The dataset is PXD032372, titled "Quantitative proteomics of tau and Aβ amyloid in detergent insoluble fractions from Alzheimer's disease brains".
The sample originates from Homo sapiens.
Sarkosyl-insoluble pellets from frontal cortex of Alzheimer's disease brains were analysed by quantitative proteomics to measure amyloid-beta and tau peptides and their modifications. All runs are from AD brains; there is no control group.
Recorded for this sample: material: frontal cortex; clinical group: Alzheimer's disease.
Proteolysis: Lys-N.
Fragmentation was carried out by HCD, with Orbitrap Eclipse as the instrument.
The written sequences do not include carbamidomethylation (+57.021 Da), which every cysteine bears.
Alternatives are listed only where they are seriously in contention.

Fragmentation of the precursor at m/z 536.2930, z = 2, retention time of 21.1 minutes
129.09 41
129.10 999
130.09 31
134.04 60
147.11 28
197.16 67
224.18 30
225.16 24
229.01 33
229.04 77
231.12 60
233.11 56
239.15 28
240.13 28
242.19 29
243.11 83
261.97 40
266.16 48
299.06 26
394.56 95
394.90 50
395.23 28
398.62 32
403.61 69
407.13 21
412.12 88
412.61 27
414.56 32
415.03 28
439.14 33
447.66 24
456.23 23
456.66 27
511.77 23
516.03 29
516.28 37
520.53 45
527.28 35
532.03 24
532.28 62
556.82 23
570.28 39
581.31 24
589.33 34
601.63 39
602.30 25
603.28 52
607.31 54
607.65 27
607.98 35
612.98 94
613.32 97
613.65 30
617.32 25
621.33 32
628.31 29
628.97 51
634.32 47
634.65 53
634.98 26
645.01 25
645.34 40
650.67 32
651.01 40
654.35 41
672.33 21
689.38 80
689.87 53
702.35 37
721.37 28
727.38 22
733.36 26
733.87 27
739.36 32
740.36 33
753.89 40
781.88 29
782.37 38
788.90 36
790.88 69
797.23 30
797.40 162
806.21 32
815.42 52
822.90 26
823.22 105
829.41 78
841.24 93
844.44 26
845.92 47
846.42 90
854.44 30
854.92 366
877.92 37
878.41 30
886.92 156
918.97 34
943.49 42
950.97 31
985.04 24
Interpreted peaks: 243.11 y2, 603.28 y6, 702.35 y7, 815.42 y8, 943.49 y9, 797.40 y8-18, 239.15 b2-18, 240.13 b2-17, 527.28 precursor-18^2+
Assignment: KQLVSSSVHS
Confidence: probable
Mods: none
Molecular formula: C45H78N14O16
Error: -0.5 ppm
Bond coverage: 5 of 9